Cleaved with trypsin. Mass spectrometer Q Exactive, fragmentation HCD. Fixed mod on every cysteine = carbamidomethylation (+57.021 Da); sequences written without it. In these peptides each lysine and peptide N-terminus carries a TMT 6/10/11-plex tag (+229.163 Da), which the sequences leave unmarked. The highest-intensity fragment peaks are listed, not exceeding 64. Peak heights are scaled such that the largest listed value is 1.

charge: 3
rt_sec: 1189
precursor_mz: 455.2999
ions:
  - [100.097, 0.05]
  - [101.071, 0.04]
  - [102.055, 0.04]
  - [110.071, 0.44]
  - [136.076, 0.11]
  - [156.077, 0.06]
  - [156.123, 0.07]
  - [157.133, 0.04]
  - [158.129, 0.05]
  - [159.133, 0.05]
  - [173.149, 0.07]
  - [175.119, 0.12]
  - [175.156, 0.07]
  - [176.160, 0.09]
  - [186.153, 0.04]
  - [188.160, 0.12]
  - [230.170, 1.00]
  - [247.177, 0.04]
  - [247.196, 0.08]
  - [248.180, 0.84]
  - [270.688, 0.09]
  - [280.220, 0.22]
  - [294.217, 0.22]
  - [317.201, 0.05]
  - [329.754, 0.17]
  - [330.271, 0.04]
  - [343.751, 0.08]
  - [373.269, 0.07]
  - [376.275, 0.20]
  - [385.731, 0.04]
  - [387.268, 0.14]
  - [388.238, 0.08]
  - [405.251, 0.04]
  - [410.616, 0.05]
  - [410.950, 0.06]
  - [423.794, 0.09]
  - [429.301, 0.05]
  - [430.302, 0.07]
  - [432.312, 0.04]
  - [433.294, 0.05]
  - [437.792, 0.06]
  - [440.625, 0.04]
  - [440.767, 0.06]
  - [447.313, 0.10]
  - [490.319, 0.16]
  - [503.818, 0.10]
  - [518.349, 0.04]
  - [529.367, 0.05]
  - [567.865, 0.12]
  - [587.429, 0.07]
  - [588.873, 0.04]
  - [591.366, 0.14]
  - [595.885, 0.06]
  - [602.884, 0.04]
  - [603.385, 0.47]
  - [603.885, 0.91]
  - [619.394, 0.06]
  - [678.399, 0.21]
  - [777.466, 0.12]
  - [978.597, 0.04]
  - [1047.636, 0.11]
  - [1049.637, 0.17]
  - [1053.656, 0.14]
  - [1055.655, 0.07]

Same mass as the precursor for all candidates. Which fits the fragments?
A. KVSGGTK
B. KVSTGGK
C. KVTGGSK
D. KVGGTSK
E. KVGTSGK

It's B: KVSTGGK.

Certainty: high
Assignments: tag ion = 230.170, b1 2+ = 294.217, y5 = 678.399, y1 = 376.275, y3 = 490.319, b3 2+ = 387.268, y4 = 591.366, y6 = 777.466, b2 2+ = 343.751, b1 = 587.429, b4 2+ = 437.792, y2 = 433.294